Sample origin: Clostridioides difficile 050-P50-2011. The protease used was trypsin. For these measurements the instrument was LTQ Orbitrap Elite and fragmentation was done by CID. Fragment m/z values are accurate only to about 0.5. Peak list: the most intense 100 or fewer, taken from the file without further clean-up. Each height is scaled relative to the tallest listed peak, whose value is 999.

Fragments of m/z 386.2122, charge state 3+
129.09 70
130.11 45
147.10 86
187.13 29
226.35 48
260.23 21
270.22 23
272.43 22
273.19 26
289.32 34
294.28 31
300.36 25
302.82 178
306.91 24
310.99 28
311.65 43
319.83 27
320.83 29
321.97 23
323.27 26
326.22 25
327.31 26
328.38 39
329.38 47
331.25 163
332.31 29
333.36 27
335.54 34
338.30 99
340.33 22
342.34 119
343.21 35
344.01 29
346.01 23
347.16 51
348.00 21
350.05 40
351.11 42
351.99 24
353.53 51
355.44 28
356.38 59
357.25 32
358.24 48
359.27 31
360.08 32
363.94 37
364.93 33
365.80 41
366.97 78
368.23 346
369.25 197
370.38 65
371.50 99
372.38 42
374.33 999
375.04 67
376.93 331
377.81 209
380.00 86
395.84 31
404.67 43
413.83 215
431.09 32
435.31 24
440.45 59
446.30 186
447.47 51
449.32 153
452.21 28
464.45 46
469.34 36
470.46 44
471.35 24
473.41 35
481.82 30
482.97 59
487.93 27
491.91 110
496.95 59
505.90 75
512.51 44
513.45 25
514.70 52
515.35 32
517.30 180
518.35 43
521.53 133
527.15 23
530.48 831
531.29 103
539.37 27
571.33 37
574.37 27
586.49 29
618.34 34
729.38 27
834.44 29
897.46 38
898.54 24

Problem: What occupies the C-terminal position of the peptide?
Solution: It is lysine (K).

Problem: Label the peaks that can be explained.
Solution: 147.10 y1; 260.23 y2; 331.25 y3; 446.30 y4; 517.30 y5; 618.34 y6; 834.44 y8; 530.48 y10^2; 323.27 b3; 452.21 b4; 539.37 b5; 413.83 b8^2; 897.46 b9; 449.32 b9^2; 521.53 y10-H2O^2; 447.47 y4 isotope; 518.35 y5 isotope; 898.54 b9 isotope

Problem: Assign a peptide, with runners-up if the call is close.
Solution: PPKESTADAIK
Confidence: almost certain, 99%
Other contenders: nothing close

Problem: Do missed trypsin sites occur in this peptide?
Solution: 1, namely after K3.

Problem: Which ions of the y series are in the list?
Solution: y1, y2, y3, y4, y5, y6, y8 and y10.

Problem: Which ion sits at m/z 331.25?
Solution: It is y3 at m/z 331.25: the last 3 residues (AIK), charge 1+.